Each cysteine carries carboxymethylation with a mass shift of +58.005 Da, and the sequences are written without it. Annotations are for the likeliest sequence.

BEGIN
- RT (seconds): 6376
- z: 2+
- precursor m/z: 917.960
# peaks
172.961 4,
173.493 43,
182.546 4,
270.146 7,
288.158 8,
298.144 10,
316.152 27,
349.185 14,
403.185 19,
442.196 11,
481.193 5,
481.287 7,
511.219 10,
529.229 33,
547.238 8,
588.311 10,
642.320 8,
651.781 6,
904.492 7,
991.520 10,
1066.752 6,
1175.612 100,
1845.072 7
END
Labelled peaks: 349.185: y3 +SSR, 904.492: y9, 991.520: y10 +S, 1175.612: y12 +PS, 588.311: y12++, 316.152: b3 +(fo)-SSI, 403.185: b4 +S, 547.238: b6 +GS, 298.144: b3-H2O, 442.196: b5-H2O, 529.229: b6-H2O, 642.320: b7-H2O, 288.158: a3
Rank 1: (fo)-SSISGSLPSSGSLQAVSSR
ID confidence: 30%
Also possible: none

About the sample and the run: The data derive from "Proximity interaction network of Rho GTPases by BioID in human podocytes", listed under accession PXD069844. The sample material stems from Homo sapiens. The sample: material: immortalized podocytes, streptavidin pulldown; treatment: BioID bait Cdc42; genotype: wild type. Protein cleavage by trypsin. Recorded on Orbitrap Fusion.